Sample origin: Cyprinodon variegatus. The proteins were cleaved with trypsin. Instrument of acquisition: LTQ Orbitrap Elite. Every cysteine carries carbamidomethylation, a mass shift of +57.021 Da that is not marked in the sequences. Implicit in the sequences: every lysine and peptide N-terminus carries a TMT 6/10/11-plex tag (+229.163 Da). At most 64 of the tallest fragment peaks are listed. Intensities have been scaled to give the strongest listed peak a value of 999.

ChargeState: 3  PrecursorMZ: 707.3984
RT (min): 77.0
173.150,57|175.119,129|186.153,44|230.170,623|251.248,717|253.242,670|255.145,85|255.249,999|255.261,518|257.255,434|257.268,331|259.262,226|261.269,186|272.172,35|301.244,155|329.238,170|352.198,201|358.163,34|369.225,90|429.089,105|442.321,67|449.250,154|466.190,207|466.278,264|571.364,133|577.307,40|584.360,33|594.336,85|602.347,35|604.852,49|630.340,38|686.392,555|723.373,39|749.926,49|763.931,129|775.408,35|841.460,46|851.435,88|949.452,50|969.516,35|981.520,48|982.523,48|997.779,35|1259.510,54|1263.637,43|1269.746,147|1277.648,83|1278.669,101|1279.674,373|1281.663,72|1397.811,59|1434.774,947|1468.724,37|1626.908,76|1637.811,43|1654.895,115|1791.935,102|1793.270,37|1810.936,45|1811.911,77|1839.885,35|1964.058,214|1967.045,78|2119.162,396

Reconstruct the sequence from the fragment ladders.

The precursor has m/z 707.3984 and charge 3+, which gives a neutral mass of 2119.173 Da.

Start at 19.018 (water plus a proton) and follow the y series from the C-terminus:
y1 175.119: +156.101 = R
y2 272.172: +97.053 = P
y3 369.225: +97.053 = P
y4 466.278: +97.053 = P
y5 594.336: +128.058 = Q
y6 723.373: +129.037 = E
y7 851.435: +128.062 = Q
y? 1434.774: +583.339 = an unresolved gap
y? 1791.935: +357.161 = an unresolved gap
Final y -> MH+: 328.25 = V with the terminal +229.16

b series, reading in from the N-terminus, initial value a proton (1.007):
b1 329.238: +328.231 = V with the terminal +229.16
b2 442.321: +113.083 = L/I
b3 571.364: +129.043 = E
b4 686.392: +115.028 = D
b? 1269.746: +583.354 = an unresolved gap
b? 1397.811: +128.065 = Q
b? 1654.895: +257.084 = a gap that may be C(+57.02) + P, or E + Q (this step gives no order)

Sequence with mass gaps: VLED[583.354 Da]QEQPPPR. I and L are not distinguished.

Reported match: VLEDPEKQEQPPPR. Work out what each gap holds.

583.354 = PEK(tmt) (calculated 583.353)
Peptide mass: 2119.168 Da (calculated).

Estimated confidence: 0.99
Fragment annotation:
175.119: y_1
230.170: whole tag
255.145: y_2-NH3
272.172: y_2
301.244: a_1
329.238: b_1
352.198: y_3-NH3
358.163: internal LED
369.225: y_3
442.321: b_2
449.250: y_4-NH3
466.278: y_4
571.364: b_3
577.307: y_5-NH3
584.360: internal PEK
594.336: y_5
604.852: y_8++
686.392: b_4
723.373: y_6
763.931: b_9++
775.408: y_11++
841.460: internal PEKQE
851.435: y_7
969.516: internal PEKQEQ
1269.746: b_7
1397.811: b_8
1434.774: y_10
1626.908: a_10
1654.895: b_10
1791.935: y_13